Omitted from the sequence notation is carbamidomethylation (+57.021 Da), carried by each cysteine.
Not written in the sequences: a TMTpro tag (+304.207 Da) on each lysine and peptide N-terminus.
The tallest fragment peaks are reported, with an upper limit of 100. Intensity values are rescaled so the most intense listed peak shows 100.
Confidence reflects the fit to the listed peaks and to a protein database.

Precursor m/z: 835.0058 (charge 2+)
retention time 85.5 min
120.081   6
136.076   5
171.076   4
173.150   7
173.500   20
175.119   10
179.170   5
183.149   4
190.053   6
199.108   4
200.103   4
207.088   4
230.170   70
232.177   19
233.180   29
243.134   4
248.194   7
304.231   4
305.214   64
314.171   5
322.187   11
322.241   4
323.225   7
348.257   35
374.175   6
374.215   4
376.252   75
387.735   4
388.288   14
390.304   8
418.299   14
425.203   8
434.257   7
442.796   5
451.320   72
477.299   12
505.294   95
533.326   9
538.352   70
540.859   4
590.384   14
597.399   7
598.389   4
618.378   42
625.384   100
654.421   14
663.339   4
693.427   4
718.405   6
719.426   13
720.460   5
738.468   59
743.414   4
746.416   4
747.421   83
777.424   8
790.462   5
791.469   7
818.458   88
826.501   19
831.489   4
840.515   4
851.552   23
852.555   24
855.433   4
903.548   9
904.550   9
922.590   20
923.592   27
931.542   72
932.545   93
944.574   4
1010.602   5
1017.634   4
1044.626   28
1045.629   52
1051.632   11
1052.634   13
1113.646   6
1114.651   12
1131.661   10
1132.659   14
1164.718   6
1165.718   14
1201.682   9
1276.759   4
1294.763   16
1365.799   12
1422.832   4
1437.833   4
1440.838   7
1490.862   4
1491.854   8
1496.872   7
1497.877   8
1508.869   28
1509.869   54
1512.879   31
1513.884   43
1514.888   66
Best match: AELEALLSSK (confidence 0.99)
Modified residues: only the fixed ones; Elemental formula: C62[13C]14H131N13[15N]4O23; Calculated mass: 1667.9955 Da; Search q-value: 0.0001; Protein match: Myosin heavy chain 14 (Myh14, A0A8I6A9A3); Position in protein: 1573-1582; Species: Rattus norvegicus; Precursor neutral mass: 1667.997 Da; Stretches of unproven order: none
Ion assignments:
- y1 +K, 451.320
- y2 +S, 538.352
- y3 +S, 625.384
- y4 +L, 738.468
- y5 +L, 851.552
- y6 +A, 922.590
- y7 +E, 1051.632
- y8 +L, 1164.718
- b1 +A, 376.252
- b2 +E, 505.294
- b3 +L, 618.378
- b4 +E, 747.421
- b5 +A, 818.458
- b6 +L, 931.542
- b7 +L, 1044.626
- b8 +S, 1131.661
- y4-H2O, 720.460
- b8-H2O, 1113.646
- a1, 348.257
- a2, 477.299
- a3, 590.384
- a4, 719.426
- a5, 790.462
- a6, 903.548
- internal EL, 243.134
- internal LEA, 314.171
- whole tag, 305.214
- y5 M+1, 852.555
- a6 M+1, 904.550
- y7 M+1, 1052.634
- b8 M+1, 1132.659

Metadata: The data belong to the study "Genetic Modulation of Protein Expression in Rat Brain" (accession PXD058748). organism=Rattus norvegicus. Digest: trypsin. Spectra were acquired by HCD fragmentation; the instrument was Orbitrap Fusion.